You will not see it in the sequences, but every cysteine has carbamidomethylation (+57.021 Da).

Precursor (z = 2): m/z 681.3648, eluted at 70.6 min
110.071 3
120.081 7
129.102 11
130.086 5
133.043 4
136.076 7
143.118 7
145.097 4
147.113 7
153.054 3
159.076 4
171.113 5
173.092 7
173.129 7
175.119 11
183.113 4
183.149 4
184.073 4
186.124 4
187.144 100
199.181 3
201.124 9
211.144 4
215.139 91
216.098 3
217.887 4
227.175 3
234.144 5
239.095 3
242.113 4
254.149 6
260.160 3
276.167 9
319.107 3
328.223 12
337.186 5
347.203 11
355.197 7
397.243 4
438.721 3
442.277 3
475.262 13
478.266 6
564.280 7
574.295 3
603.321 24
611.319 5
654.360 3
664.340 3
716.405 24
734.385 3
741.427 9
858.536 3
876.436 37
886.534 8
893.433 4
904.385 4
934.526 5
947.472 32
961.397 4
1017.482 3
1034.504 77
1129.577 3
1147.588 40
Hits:
1. TLLSACLQQATR [0.99]
PTMs: only the fixed ones
Formula: C56H100N18O19S
Calculated mass: 1360.7133 Da
Mass error: +1.3 ppm
Explained intensity: 75%
Bonds covered: 10 of 11
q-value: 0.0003
Precursor neutral mass: 1360.715 Da
Order taken from the database: T1-L2
Peaks accounted for:
110.071 3 "?"
120.081 7 "?"
129.102 11 "?"
130.086 5 "?"
133.043 4 "imm(C(cam))"
136.076 7 "?"
143.118 7 "?"
145.097 4 "internal AT-CO"
147.113 7 "?"
153.054 3 "?"
159.076 4 "internal SA"
171.113 5 "?"
173.092 7 "internal AT"
173.129 7 "internal LS-CO"
175.119 11 "y1"
183.113 4 "internal LS-H2O"
183.149 4 "?"
184.073 4 "?"
186.124 4 "?"
187.144 100 "a2"
199.181 3 "internal LL-CO"
201.124 9 "internal LS"
211.144 4 "?"
215.139 91 "b2"
216.098 3 "?"
217.887 4 "?"
227.175 3 "internal LL"
234.144 5 "?"
239.095 3 "?"
242.113 4 "?"
254.149 6 "?"
260.160 3 "?"
276.167 9 "y2"
319.107 3 "internal SAC"
328.223 12 "b3"
337.186 5 "?"
347.203 11 "y3"
355.197 7 "?"
397.243 4 "b4-H2O"
438.721 3 "y7 2+"
442.277 3 "?"
475.262 13 "y4"
478.266 6 "?"
564.280 7 "?"
574.295 3 "y10 2+"
603.321 24 "y5"
611.319 5 "?"
654.360 3 "?"
664.340 3 "?"
716.405 24 "y6"
734.385 3 "?"
741.427 9 "?"
858.536 3 "?"
876.436 37 "y7"
886.534 8 "?"
893.433 4 "?"
904.385 4 "?"
934.526 5 "?"
947.472 32 "y8"
961.397 4 "?"
1017.482 3 "y9-NH3"
1034.504 77 "y9"
1129.577 3 "y10-H2O"
1147.588 40 "y10"

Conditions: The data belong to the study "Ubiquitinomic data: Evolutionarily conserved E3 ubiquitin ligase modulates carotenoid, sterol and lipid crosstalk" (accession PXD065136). Sample species: Phaffia rhodozyma. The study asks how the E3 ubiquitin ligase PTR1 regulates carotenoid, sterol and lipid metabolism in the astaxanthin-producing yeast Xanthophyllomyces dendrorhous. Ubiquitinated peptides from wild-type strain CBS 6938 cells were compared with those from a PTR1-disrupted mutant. The protease here was trypsin. The peptide ions were fragmented by HCD; the mass spectrometer was Q Exactive HF-X.